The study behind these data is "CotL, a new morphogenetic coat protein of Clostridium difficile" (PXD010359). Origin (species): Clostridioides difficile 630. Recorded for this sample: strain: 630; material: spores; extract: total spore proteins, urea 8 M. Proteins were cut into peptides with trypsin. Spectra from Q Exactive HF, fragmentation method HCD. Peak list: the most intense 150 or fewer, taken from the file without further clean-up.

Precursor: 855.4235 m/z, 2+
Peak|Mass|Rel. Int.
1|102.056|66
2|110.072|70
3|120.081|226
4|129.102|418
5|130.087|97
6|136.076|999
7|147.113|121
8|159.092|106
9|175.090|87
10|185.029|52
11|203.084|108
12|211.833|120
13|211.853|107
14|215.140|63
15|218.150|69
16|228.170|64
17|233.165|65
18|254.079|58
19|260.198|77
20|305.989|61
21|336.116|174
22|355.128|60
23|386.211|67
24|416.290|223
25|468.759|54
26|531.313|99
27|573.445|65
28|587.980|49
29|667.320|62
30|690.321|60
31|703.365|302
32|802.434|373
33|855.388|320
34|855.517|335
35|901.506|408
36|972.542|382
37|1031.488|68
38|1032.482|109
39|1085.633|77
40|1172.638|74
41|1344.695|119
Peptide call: MAYGDSLAVVGDDGVIK
Probability: 99%
Elemental formula: C74H120N18O26S
Mass error: -1.0 ppm
Share of listed intensity explained: 61%
Taxon: Clostridioides difficile
Neutral mass: 1708.832 Da
Assignments: 129.102: y1-H2O, 130.087: y1-NH3, 136.076: imm. Y, 147.113: y1, 175.090: a2, 203.084: b2, 260.198: y2, 416.290: y4, 531.313: y5, 703.365: y7, 802.434: y8, 901.506: y9, 972.542: y10, 1085.633: y11, 1172.638: y12, 1344.695: y14